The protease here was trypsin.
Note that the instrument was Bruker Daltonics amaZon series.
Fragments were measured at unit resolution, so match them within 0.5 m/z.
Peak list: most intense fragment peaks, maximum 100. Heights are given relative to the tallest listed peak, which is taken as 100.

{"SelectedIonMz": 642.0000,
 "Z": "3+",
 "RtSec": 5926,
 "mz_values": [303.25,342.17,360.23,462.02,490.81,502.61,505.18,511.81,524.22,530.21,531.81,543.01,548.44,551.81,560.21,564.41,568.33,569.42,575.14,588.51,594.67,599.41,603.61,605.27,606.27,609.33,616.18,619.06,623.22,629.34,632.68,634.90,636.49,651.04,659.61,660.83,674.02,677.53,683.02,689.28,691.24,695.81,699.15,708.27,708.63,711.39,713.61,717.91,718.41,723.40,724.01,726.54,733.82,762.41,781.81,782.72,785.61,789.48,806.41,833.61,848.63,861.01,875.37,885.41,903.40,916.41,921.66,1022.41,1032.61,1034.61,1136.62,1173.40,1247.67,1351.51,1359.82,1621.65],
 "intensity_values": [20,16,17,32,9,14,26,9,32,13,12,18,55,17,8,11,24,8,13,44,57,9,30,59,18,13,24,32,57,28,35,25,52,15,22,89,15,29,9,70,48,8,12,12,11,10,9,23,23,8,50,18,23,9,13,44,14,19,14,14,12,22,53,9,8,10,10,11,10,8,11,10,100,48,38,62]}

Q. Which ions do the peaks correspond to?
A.
303.25 → y2
342.17 → y3-H2O
360.23 → y3
462.02 → b8^2
511.81 → b9^2
530.21 → y5-H2O
548.44 → y5
568.33 → b10^2
594.67 → y12^2
605.27 → y6
606.27 → y6 M+1
623.22 → y13^2
660.83 → b12^2
689.28 → b13^2
782.72 → b15^2
789.48 → y8
875.37 → b17^2
1022.41 → b9
1621.65 → b16

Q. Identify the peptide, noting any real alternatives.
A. WLHDQGADVIIAGGMGQR (98%)